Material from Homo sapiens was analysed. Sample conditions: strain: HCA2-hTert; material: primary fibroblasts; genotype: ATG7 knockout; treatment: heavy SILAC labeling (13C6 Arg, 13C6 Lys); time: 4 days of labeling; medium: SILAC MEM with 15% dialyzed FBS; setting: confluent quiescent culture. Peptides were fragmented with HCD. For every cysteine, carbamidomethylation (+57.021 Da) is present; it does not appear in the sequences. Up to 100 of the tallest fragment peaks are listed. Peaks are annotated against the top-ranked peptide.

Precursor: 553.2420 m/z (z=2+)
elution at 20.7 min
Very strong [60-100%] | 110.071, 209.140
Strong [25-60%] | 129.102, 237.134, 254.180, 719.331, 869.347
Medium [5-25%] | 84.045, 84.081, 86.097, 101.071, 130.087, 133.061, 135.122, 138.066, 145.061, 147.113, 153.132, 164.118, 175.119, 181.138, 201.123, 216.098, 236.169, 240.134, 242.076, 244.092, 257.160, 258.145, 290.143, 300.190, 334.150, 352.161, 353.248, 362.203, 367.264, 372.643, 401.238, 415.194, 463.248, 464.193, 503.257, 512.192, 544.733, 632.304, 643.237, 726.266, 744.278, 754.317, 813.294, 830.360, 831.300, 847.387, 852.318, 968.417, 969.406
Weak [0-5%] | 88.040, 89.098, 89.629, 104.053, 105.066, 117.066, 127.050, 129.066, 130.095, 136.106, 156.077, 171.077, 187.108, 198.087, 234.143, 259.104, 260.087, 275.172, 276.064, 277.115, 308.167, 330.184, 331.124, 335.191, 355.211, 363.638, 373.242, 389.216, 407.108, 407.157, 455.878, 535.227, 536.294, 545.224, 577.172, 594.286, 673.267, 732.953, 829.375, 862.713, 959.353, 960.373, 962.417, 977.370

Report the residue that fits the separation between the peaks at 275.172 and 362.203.
The distance between the peaks is 87.031, which fits the residue mass of serine (S), 87.032.

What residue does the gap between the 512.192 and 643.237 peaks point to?
The distance between the peaks is 131.045, which fits the residue mass of methionine (M), 131.040.

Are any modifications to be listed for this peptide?
None to report.

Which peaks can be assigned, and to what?
147.113 is y1 +K; 275.172 is y2 +Q; 362.203 is y3 +S; 463.248 is y4 +T; 594.286 is y5 +M; 754.317 is y6 +C; 869.347 is y7 +D; 968.417 is y8 +V; 237.134 is b2 +HV; 352.161 is b3 +D; 512.192 is b4 +C; 643.237 is b5 +M; 744.278 is b6 +T; 372.643 is b6++; 129.102 is y1-H2O; 130.087 is y1-NH3; 257.160 is y2-H2O; 258.145 is y2-NH3; 852.318 is y7-NH3; 334.150 is b3-H2O; 726.266 is b6-H2O; 363.638 is b6-H2O++; 813.294 is b7-H2O; 407.157 is b7-H2O++; 209.140 is a2; 544.733 is prec-NH3++; 198.087 is int. SQ-H2O; 216.098 is int. SQ; 276.064 is int. DC; 407.108 is int. DCM; 84.045 is imm(Q-NH3); 84.081 is imm(K-NH3); 88.040 is imm(D); 101.071 is imm(Q); 104.053 is imm(M); 110.071 is imm(H)

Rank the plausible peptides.
HVDCMTSQK
Match confidence: almost certain
Not ruled out: none in contention

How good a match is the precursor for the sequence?
The calculated m/z equals 553.2419; accordingly, the error equals +0.2 ppm.

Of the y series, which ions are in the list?
y1, y2, y3, y4, y5, y6, y7 and y8.